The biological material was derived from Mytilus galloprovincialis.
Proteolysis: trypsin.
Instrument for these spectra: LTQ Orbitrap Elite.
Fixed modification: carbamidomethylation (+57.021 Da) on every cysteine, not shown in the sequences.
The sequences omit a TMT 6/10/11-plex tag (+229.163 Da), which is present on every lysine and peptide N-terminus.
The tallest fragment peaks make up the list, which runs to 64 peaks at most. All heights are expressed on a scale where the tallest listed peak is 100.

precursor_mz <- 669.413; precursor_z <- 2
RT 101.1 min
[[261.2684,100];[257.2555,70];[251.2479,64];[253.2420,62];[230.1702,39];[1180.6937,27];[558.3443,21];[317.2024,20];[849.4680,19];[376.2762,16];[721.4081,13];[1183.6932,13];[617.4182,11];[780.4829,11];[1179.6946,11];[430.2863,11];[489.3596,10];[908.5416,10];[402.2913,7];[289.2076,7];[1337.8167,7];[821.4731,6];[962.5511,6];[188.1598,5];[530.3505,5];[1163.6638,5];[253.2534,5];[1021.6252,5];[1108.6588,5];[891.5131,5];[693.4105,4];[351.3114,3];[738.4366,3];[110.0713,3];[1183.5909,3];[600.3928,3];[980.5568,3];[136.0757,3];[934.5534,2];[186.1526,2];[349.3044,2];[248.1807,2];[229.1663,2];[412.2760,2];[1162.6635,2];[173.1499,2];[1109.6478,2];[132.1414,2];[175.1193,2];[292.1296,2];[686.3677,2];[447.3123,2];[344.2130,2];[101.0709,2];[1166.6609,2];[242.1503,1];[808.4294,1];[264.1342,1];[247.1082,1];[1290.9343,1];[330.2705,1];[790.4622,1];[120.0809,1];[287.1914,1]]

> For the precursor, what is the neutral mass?
Using (m/z − 1.00728) × 2, the mass is 1336.811 Da.

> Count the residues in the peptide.
Peptide length = 7 residues.

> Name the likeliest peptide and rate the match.
SIQYQLK - 99%

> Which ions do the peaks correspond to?
y1+	376.2762
y2+	489.3596
y3+	617.4182
y4+	780.4829
y5+	908.5416
y6+	1021.6252
b1+	317.2024
b2+	430.2863
b3+	558.3443
b4+	721.4081
b5+	849.4680
b6+	962.5511
y3-NH3+	600.3928
y5-NH3+	891.5131
b2-H2O+	412.2760
a1+	289.2076
a2+	402.2913
a3+	530.3505
a4+	693.4105
a5+	821.4731
a6+	934.5534
parent+	1337.8167
imm(Q)	101.0709
imm(Y)	136.0757
cleaved tag	230.1702

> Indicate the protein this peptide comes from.
C1q domain-containing protein (AM593_10019, A0A3R5SQ93), residues 33 to 39; number of other genes with the same peptide: 11.

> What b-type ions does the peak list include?
b1, b2, b3, b4, b5 and b6.